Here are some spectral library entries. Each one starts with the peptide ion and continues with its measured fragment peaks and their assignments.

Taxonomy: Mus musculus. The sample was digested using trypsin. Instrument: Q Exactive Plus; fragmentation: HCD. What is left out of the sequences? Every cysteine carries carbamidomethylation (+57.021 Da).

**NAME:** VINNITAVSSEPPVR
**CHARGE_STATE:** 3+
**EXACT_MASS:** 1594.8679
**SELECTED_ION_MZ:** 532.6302
m/z,Relative intensity,Ion
110.071,5,
120.081,9,
129.102,19,
130.087,4,
136.076,12,
143.118,5,
147.113,3,
175.119,26,y1
185.164,16,a2
187.144,100,
199.071,3,
199.180,4,
201.123,5,
213.159,6,b2
215.139,34,
229.092,10,
229.117,5,
260.106,6,
342.176,6,internal INN
371.239,7,y3
390.207,9,
441.244,4,b4
451.267,5,y4-NH3
468.292,67,y4
505.236,6,
506.239,6,
597.337,3,y5
618.321,10,
619.323,19,
684.366,10,y6
707.345,5,
709.383,5,b7-NH3
726.411,7,b7
733.347,9,
734.348,25,
735.352,35,
771.397,27,y7
846.430,6,
847.433,26,
848.435,61,
Estimated confidence: very high, 99%

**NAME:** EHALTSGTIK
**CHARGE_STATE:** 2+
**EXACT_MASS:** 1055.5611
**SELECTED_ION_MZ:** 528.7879
m/z,Relative intensity,Ion
84.081,8,immonium K-NH3
86.097,16,immonium L/I
110.071,12,immonium H
129.102,13,y1-H2O
130.086,9,y1-NH3
133.043,8,
136.076,4,
147.113,15,y1
166.061,5,
175.119,12,
221.103,15,
232.112,4,
239.114,4,a2
249.098,32,b2-H2O
250.080,5,
251.102,20,
260.197,5,y2
267.109,26,b2
303.214,14,
320.135,16,b3-H2O
338.146,12,b3
341.181,3,
348.185,3,
383.203,17,
384.189,3,
401.214,100,
405.223,4,
442.236,4,
464.268,4,y9^2
505.298,6,y5
511.301,8,
512.283,17,
519.780,3,parent-H2O^2
520.274,13,parent-NH3^2
606.345,15,y6
619.339,6,
719.430,16,y7
761.359,5,
779.371,10,b8-H2O
790.466,30,y8
Estimated confidence: very high, 99%

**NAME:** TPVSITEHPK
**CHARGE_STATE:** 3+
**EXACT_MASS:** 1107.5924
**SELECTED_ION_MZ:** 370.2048
m/z,Relative intensity,Ion
84.045,23,immonium E-H2O
84.081,24,immonium K-NH3
86.097,46,immonium L/I
91.058,15,
102.055,10,immonium E
110.071,28,immonium H
129.102,23,y1-H2O
130.086,13,y1-NH3
136.075,53,
147.112,21,y1
169.133,42,
171.112,18,a2
173.128,24,
183.112,6,
187.107,8,
197.128,18,
199.107,10,b2
201.123,6,
219.112,23,
226.155,7,y2-H2O
235.118,6,
244.165,31,y2
267.114,19,
270.192,18,
284.160,7,internal PVS
285.009,81,
317.218,8,
355.069,100,
368.156,14,internal TEH
381.222,13,y3
385.206,7,b4
427.264,8,
428.247,11,
445.274,11,
510.266,12,y4
568.274,10,
576.317,25,
611.313,36,y5
724.400,10,y6
811.429,29,y7
Estimated confidence: very high, 99%

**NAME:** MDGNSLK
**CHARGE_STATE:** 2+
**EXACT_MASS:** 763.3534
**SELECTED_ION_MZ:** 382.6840
m/z,Relative intensity,Ion
56.050,56,
61.011,17,
70.066,4,
70.369,2,
72.081,7,
74.061,7,
84.045,3,
84.081,19,immonium K-NH3
86.097,18,immonium L/I
97.443,2,
104.053,100,immonium M
106.049,3,
110.072,3,
120.081,11,
126.055,3,
129.102,15,y1-H2O
130.086,9,y1-NH3
136.076,8,
147.113,17,y1
172.072,3,internal GN
174.058,6,
175.119,5,
201.070,7,
201.124,3,internal SL
219.080,6,a2
219.150,7,
241.093,3,internal GNS-H2O
247.075,5,b2
259.103,4,internal GNS
260.197,7,y2
287.099,2,internal DGN
347.230,7,y3
354.178,2,
356.120,8,
374.131,8,internal DGNS
441.209,3,
518.293,30,y5
615.308,4,y6-H2O
616.297,3,y6-NH3
633.320,43,y6
Estimated confidence: very high, 99%

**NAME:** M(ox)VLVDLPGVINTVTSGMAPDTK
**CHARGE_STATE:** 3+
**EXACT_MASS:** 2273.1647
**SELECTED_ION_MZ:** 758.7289
m/z,Relative intensity,Ion
175.119,12,
198.087,7,
217.132,7,
219.116,51,a2
228.132,8,internal IN
230.150,7,y2-H2O
247.110,47,b2
248.160,40,y2
254.149,14,internal PGV
268.165,7,internal LPG
276.241,6,
297.193,10,
299.064,9,
322.214,7,
326.114,10,
360.195,41,b3
361.193,7,
442.229,10,y4-H2O
448.178,7,
460.241,100,y4
512.211,8,
531.272,33,y5
564.318,12,
574.294,13,b5
582.326,11,internal PGVINT
662.315,9,y6
687.377,14,b6
719.336,15,y7
721.350,8,
773.396,8,
806.380,9,y8
886.481,29,
887.481,43,
907.416,70,y9
940.517,28,b9
960.944,8,
1006.480,27,y10
1073.588,13,
1129.477,8,
1222.595,11,
Estimated confidence: very high, 99%